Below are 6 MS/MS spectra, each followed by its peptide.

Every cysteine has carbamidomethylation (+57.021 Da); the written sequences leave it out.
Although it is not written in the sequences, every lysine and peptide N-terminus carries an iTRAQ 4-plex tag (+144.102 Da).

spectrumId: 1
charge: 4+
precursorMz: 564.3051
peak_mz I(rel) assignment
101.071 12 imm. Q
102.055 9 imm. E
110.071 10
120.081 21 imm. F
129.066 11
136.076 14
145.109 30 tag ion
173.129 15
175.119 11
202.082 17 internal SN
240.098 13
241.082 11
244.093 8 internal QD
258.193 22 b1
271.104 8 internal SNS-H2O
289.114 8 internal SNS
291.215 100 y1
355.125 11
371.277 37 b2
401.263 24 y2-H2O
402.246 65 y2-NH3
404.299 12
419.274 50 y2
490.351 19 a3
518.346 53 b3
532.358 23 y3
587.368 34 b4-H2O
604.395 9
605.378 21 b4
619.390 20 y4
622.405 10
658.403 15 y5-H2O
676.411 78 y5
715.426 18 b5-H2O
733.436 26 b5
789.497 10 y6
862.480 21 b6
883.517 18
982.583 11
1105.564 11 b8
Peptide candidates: {"LLFSQEQDASNSLGSLQK at M+1": 0.98}

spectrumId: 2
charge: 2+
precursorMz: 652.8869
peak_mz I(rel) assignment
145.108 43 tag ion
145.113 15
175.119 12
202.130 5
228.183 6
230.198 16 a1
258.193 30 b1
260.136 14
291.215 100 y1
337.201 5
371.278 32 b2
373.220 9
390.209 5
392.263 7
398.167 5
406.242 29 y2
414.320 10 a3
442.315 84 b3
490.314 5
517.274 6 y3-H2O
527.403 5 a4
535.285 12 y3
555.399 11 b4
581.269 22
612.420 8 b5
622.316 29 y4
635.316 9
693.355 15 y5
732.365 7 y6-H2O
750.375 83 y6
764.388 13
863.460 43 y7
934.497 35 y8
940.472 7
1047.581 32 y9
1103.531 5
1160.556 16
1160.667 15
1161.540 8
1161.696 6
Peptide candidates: {"ILAIGASEDK": 0.99}

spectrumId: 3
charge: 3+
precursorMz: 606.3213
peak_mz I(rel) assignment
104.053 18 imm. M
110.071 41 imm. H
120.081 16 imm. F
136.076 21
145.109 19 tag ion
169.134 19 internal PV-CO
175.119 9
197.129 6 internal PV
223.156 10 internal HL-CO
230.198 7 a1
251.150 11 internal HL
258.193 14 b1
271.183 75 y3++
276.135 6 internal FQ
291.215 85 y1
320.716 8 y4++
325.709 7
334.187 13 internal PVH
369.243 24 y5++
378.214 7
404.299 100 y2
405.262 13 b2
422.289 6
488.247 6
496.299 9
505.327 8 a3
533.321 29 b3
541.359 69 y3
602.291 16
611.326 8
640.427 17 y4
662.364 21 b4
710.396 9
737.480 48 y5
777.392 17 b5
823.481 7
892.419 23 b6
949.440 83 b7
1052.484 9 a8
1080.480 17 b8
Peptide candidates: {"LFQEDN[+0.9840]GMPVHLK": 0.99}

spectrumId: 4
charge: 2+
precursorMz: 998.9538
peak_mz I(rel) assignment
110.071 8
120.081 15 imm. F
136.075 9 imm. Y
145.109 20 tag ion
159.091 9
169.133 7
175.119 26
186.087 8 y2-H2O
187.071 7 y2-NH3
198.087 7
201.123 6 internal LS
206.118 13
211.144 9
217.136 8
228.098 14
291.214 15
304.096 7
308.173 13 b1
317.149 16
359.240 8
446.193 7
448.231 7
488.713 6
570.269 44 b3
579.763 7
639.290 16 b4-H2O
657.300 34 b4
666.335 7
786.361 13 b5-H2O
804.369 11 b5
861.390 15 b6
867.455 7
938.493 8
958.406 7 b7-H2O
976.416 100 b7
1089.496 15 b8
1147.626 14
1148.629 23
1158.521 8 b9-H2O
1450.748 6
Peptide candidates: {"YFDSFGDLSSASAIMGNA": 0.90}

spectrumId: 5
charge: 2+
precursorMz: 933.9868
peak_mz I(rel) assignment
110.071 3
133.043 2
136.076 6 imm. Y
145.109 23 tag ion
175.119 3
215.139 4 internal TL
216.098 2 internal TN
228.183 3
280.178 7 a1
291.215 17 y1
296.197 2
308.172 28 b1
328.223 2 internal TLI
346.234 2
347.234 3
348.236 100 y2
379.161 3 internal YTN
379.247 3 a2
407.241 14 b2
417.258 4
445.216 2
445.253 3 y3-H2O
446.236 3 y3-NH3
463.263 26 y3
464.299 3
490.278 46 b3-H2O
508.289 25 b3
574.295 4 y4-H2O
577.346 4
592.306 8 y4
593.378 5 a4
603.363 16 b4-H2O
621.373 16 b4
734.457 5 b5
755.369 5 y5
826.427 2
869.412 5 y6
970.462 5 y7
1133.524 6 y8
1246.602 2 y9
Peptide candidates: {"YVTLIYTNYEN[+0.9840]GK": 0.99}

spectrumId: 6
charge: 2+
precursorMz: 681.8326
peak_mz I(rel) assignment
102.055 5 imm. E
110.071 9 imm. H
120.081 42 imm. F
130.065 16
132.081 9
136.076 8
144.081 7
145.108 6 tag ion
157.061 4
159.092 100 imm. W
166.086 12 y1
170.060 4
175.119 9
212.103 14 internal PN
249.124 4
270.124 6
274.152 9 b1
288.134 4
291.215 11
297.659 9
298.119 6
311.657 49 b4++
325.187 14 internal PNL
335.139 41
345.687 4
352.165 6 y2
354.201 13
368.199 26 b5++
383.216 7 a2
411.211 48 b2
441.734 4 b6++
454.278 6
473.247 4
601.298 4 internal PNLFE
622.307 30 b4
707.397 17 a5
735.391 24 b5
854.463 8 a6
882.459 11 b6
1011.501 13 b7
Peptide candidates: {"EHPNLFEWF": 0.99}

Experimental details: In terms of species, the sample is from Mus musculus. Recorded for this sample: material: sperm; itraq mix: Cmtm4 knockout and wild type. Proteins were cut into peptides with trypsin. The measurements were made on Q Exactive.